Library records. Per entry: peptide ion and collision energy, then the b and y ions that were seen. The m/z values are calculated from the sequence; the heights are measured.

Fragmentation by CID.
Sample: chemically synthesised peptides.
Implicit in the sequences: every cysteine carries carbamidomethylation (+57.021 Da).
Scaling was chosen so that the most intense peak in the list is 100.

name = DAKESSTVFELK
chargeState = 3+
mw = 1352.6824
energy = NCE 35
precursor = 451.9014
m/z,相対強度,帰属
147.1128,2,y1
158.0868,1,b3++
187.0713,3,b2
195.1234,1,y3++
222.6081,1,b4++
260.1969,7,y2
266.1241,1,b5++
268.6576,12,y4++
309.6401,3,b6++
315.1663,3,b3
318.1918,20,y5++
360.1639,8,b7++
368.7156,16,y6++
389.2395,5,y3
409.6982,29,b8++
412.2316,2,y7++
444.2089,1,b4
483.2324,4,b9++
520.2689,1,y9++
531.2409,2,b5
536.3079,100,y4
547.7537,4,b10++
584.3164,13,y10++
604.2957,3,b11++
618.2729,9,b6
635.3763,23,y5
719.3206,21,b7
736.4240,5,y6
818.3890,5,b8
823.4560,1,y7
910.4880,1,y8
965.4575,1,b9
1094.5000,1,b10

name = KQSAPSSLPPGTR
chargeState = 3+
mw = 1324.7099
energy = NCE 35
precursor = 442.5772
m/z,相対強度,帰属
129.0840,2,b2++
167.0977,1,y3++
172.6001,1,b3++
175.1190,2,y1
215.6241,1,y4++
256.6450,1,b5++
257.1608,1,b2
264.1505,79,y5++
276.1666,1,y2
300.1610,1,b6++
320.6925,3,y6++
333.1881,1,y3
343.6770,4,b7++
344.1928,3,b3
364.2085,2,y7++
400.2191,72,b8++
407.7245,1,y8++
415.2299,4,b4
430.2408,100,y4
448.7455,2,b9++
456.2509,1,y9++
491.7694,1,y10++
497.2718,2,b10++
512.2827,10,b5
527.2936,96,y5
535.2855,1,y11++
576.3064,1,b12++
599.3148,3,b6
640.3777,1,y6
686.3468,10,b7
727.4097,1,y7
799.4308,26,b8
814.4418,1,y8
896.4836,1,b9

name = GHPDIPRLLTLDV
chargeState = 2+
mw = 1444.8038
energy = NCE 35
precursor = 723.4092
m/z,相対強度,帰属
233.1132,2,y2
292.1404,1,b3
309.1557,1,b6++
346.1973,2,y3
387.2063,1,b7++
407.1674,6,b4
415.2607,1,y7++
447.2449,2,y4
500.2903,2,b9++
520.2514,12,b5
520.3292,12,y9++
550.8142,4,b10++
560.3290,1,y5
607.3562,17,b11++
617.3042,5,b6
626.3690,19,y11++
664.8697,32,b12++
773.4053,1,b7
829.5142,2,y7
886.4894,2,b8
926.5670,25,y8
999.5734,6,b9
1039.6510,10,y9
1100.6211,1,b10
1154.6780,3,y10
1213.7052,2,b11
1251.7307,100,y11
1328.7321,1,b12

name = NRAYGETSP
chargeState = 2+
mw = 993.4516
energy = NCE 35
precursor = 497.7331
m/z,相対強度,帰属
203.1026,12,y2
271.1513,2,b2
304.1503,4,y3
342.1884,6,b3
346.1616,2,b6++
433.1929,6,y4
440.2014,73,b8++
490.2144,10,y5
505.2518,8,b4
562.2732,3,b5
653.2777,4,y6
691.3158,12,b6
724.3148,5,y7
792.3635,19,b7
879.3955,100,b8
880.4159,45,y8

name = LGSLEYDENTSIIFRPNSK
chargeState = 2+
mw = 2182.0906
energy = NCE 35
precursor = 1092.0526
m/z,相対強度,帰属
348.1878,1,y3
371.2289,1,b4
445.2405,20,y4
500.2715,4,b5
531.3087,1,y9++
601.3416,29,y5
638.8541,1,y11++
663.3348,4,b6
703.3754,4,y12++
748.4100,51,y6
778.3618,17,b7
842.4205,26,y14++
861.4941,100,y7
869.9360,1,b15++
906.9418,17,y15++
907.4044,12,b8
918.4623,2,b16++
974.5782,20,y8
975.4838,10,b17++
1018.9998,4,b18++
1021.4473,6,b9
1035.5105,11,y18++
1061.6102,34,y9
1122.4950,5,b10
1162.6578,26,y10
1209.5270,3,b11
1276.7008,30,y11
1322.6111,6,b12
1405.7434,52,y12
1435.6951,8,b13
1520.7704,32,y13
1582.7635,5,b14
1683.8336,26,y14
1738.8646,27,b15
1812.8762,6,y15
1835.9174,1,b16
1925.9603,1,y16
1949.9603,1,b17

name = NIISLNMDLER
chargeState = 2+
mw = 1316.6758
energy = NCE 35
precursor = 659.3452
m/z,相対強度,帰属
228.1343,22,b2
304.1616,4,y2
332.1602,1,y5++
341.2183,25,b3
389.1816,1,y6++
417.2456,8,y3
428.2504,8,b4
445.7237,1,y7++
489.2397,1,y8++
532.2725,14,y4
541.3344,4,b5
545.7817,34,y9++
602.3237,6,y10++
663.3130,1,y5
777.3560,40,y6
786.4178,8,b7
890.4400,19,y7
901.4448,4,b8
977.4720,91,y8
1014.5289,4,b9
1090.5562,100,y9
1143.5714,5,b10
1203.6401,1,y10

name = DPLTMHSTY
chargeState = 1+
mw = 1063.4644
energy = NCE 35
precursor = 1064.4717
m/z,相対強度,帰属
326.1711,1,b3
370.1609,1,y3
427.2187,1,b4
507.2198,9,y4
558.2592,3,b5
638.2603,5,y5
695.3181,18,b6
739.3079,11,y6
782.3502,18,b7
852.3920,5,y7
883.3978,14,b8
949.4448,100,y8

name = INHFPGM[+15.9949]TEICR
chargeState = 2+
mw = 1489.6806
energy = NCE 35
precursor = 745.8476
m/z,相対強度,帰属
228.1343,1,b2
335.1496,1,y2
365.1932,15,b3
407.1892,1,b7++
413.1833,4,y6++
448.2337,3,y3
490.2204,1,y8++
512.2616,45,b4
522.2344,1,b9++
563.7546,8,y9++
577.2762,1,y4
609.3143,2,b5
632.2841,36,y10++
658.7917,1,b11++
666.3358,1,b6
678.3239,2,y5
689.3055,8,y11++
813.3712,1,b7
825.3593,1,y6
882.3808,3,y7
914.4189,1,b8
979.4336,100,y8
1043.4615,1,b9
1126.5020,18,y9
1156.5455,1,b10
1263.5609,1,y10
1316.5762,1,b11

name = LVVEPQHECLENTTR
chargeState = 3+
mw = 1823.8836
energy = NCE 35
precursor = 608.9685
m/z,相対強度,帰属
175.1190,1,y1
189.1108,1,y3++
213.1598,6,b2
276.1666,1,y2
310.6536,1,y5++
312.2282,1,b3
367.1956,1,y6++
377.2143,1,y3
402.2242,1,b7++
441.2708,2,b4
447.2109,1,y7++
466.7455,1,b8++
491.2572,1,y4
511.7322,1,y8++
538.3235,8,b5
546.7607,1,b9++
580.2617,1,y9++
603.3028,1,b10++
620.2998,1,y5
644.2910,1,y10++
666.3821,1,b6
667.8241,1,b11++
692.8173,21,y11++
724.8456,1,b12++
733.3839,1,y6
757.3386,11,y12++
775.3694,1,b13++
803.4410,1,b7
806.8729,100,y13++
825.8932,1,b14++
856.4070,2,y14++
893.4146,1,y7
932.4836,1,b8
1022.4572,1,y8
1092.5143,1,b9
1159.5160,1,y9
1205.5983,1,b10
1334.6409,1,b11
1384.6274,1,y11